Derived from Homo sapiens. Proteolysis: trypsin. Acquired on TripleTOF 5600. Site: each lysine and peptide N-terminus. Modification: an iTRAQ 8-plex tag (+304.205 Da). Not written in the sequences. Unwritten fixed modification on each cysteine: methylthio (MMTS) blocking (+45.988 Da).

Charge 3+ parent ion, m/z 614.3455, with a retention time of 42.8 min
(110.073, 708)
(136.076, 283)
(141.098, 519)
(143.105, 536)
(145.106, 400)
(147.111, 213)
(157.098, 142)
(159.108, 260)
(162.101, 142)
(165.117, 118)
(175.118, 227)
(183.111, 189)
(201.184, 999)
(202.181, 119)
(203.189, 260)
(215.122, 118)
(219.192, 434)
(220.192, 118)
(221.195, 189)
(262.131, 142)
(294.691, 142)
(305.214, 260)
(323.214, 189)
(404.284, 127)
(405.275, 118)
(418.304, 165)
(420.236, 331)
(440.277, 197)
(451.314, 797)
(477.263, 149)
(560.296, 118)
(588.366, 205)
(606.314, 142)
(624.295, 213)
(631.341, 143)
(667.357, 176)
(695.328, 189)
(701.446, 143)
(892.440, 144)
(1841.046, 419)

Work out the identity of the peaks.
451.314: y1, 110.073: Imm-H, 420.236: b1, 624.295: b3, 588.366: y2, 695.328: b4, 477.263: b2, 892.440: b6-CH4SO, 701.446: y3, 294.691: y2²⁺, 560.296: b3-CH4SO

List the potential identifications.
DGM(ox)AFNALIHK, probability 99%